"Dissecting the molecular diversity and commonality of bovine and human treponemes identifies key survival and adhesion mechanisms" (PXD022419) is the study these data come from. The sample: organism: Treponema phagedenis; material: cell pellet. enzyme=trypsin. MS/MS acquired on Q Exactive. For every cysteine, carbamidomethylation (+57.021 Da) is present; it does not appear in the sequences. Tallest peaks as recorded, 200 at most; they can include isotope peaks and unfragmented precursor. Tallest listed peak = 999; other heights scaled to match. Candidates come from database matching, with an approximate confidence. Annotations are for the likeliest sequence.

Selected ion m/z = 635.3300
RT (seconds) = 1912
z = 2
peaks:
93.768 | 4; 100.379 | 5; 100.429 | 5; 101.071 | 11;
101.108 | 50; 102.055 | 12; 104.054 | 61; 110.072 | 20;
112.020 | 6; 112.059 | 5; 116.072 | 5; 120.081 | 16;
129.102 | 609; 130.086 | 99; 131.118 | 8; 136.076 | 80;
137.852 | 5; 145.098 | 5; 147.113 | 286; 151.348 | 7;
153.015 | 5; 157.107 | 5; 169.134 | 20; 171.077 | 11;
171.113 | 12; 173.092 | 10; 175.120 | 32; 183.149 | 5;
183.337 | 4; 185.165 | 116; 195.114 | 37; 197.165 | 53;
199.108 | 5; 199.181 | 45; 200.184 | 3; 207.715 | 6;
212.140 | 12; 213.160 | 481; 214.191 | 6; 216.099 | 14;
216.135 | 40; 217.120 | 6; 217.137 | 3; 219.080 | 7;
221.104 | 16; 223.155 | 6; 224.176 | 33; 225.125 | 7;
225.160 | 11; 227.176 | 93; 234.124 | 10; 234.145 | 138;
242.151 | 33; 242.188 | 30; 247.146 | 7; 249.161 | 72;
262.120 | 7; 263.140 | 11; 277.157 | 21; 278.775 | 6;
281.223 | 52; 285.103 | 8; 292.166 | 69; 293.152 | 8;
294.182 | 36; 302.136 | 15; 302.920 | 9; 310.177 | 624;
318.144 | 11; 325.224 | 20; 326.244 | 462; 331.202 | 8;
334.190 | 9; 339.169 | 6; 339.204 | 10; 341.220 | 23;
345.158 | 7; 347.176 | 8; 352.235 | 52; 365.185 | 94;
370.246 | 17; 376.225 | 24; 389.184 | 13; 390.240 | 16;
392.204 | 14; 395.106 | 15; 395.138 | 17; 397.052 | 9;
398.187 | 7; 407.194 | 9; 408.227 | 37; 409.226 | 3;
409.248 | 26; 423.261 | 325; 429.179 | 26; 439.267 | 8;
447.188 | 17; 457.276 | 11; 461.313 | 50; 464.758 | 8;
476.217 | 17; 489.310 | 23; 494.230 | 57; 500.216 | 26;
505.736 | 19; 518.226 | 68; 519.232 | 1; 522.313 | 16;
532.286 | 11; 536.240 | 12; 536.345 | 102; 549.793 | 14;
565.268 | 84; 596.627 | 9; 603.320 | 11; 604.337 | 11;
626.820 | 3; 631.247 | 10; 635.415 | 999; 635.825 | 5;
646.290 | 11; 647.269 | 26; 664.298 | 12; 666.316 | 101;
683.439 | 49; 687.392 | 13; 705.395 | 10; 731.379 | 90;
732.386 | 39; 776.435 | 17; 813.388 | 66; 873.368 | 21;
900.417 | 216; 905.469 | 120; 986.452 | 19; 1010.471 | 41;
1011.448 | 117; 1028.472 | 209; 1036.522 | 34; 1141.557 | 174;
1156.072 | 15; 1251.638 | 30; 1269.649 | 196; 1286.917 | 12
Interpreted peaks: y_1 +K (147.11), y_2 +S (234.15), y_3 +M (365.19), y_4 +E (494.23), y_5 +A (565.27), y_6 +T (666.32), y_7 +F (813.39), y_7(2+) (407.19), y_8 +S (900.42), y_9 +Q (1028.47), y_10 +L (1141.56), b_2 +KL (242.19), b_3 +Q (370.25), b_4 +S (457.28), b_6 +FT (705.40), b_7 +A (776.44), b_8 +E (905.47), b_9 +M (1036.52), y_1-18 (129.10), y_1-17 (130.09), y_2-18 (216.14), y_2-17 (217.12), y_3-18 (347.18), y_4-18 (476.22), y_7-18(2+) (398.19), y_9-18 (1010.47), y_9-17 (1011.45), y_9-18(2+) (505.74), b_2-18 (224.18), b_2-17 (225.16), b_3-18 (352.24), b_4-18 (439.27), b_6-18 (687.39), a_1 (101.11), a_2 (214.19), prec-17(2+) (626.82), prec (1269.65), int. TAE (302.14), imm Q (101.07), imm E (102.06), imm M (104.05), imm F (120.08), y_2-18 13C (217.14)
Peptide call: KLQSFTAEMSK
Certainty: 0.99
Mods: none; Mass error: +1.6 ppm; Matched intensity: 39%; Cleavages seen: 10 of 10; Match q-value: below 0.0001; From protein: Chromosome partition protein Smc (smc, A0A0B7GWL8); Protein positions: 654-664; Precursor neutral mass: 1268.645 Da; Residues the ladder does not order: none